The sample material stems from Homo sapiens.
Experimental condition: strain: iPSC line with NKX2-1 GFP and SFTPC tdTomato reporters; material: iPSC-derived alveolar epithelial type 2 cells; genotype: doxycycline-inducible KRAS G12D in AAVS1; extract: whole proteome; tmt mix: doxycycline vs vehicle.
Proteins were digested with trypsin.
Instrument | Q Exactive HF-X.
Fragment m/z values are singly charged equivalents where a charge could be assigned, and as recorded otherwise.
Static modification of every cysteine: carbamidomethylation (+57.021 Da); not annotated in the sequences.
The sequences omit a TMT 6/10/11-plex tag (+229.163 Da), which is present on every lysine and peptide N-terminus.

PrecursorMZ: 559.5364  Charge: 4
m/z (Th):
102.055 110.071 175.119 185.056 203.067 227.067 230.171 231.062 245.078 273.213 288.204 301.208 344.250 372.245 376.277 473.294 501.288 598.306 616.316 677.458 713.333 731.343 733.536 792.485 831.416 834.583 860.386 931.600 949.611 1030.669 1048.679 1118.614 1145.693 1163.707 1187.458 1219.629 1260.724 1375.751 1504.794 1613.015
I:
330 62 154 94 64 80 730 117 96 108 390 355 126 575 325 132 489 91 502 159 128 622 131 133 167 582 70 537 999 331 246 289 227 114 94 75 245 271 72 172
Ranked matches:
  AEGDEAARGQQPHQGLWR (prob. 0.60)
Measured neutral mass: 2234.116 Da
Assignments:
230.17,intact tag
731.34,b5+
301.21,b1+
102.06,E immonium
175.12,y1+
713.33,b5-H2O+
273.21,a1+
1504.79,y13+
110.07,H immonium